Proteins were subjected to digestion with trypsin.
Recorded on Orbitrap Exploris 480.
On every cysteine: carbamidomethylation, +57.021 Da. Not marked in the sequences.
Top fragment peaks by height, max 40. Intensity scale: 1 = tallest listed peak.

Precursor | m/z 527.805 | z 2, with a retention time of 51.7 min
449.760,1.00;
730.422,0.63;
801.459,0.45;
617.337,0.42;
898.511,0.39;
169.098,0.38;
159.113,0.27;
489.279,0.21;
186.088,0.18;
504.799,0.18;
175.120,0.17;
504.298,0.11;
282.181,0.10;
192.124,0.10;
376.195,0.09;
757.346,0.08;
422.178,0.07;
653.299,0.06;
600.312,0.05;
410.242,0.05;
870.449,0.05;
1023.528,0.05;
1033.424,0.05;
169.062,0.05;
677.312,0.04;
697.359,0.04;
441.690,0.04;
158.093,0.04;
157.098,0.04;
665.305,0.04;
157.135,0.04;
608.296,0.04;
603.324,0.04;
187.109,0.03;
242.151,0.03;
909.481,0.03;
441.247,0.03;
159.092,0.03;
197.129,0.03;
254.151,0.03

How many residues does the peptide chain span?
It contains 10 residues.

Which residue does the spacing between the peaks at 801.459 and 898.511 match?
The residue matching the gap of 97.052 is proline (P), residue mass 97.053.

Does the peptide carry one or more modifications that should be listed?
No.

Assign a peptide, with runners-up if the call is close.
1. GVPALQLNSR (0.99)

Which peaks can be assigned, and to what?
m/z 449.760: y8^2
m/z 730.422: y6
m/z 801.459: y7
m/z 617.337: y5
m/z 898.511: y8
m/z 169.098: int(PA)
m/z 489.279: y4
m/z 175.120: y1
m/z 282.181: int(PAL)
m/z 376.195: y3
m/z 600.312: y5-NH3
m/z 410.242: int(PALQ)
m/z 158.093: y1-NH3
m/z 157.098: b2
m/z 242.151: int(LQ)
m/z 441.247: y8-NH3^2
m/z 197.129: int(VP)
m/z 254.151: b3

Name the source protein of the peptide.
Glucosidase II subunit alpha (CHLRE_03g190500v5, A0A2K3DYA8), residues 154 to 163.

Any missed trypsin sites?
Missed cleavages: none.